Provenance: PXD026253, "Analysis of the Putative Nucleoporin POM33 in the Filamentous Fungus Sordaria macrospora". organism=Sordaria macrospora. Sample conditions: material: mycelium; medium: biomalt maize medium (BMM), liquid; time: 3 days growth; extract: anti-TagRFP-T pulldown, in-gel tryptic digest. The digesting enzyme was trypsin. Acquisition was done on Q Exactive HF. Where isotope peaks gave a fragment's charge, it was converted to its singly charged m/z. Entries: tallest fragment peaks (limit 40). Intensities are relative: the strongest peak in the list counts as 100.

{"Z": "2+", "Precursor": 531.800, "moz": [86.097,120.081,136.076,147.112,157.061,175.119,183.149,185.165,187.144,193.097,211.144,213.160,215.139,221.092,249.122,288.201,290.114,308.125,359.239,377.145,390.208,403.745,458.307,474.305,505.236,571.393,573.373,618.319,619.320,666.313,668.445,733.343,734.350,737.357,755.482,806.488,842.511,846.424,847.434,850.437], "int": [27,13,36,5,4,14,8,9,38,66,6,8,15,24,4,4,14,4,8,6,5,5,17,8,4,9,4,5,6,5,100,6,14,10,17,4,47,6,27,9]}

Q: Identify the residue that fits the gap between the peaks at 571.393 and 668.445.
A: The separation is 97.052, consistent with proline (P) at residue mass 97.053.

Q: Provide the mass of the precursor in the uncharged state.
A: 1061.585 Da = 2 × (m/z − 1.00728).

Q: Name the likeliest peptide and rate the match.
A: GYSSPIVALR [0.99]

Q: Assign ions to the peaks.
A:
m/z 175.119: y1
m/z 288.201: y2
m/z 359.239: y3
m/z 458.307: y4
m/z 571.393: y5
m/z 668.445: y6
m/z 755.482: y7
m/z 842.511: y8
m/z 221.092: b2
m/z 308.125: b3
m/z 290.114: b3-H2O
m/z 377.145: b4-H2O
m/z 193.097: a2
m/z 183.149: internal-PI-CO
m/z 185.165: internal-IV-CO
m/z 211.144: internal-PI
m/z 213.160: internal-IV
m/z 86.097: Imm-L/I
m/z 136.076: Imm-Y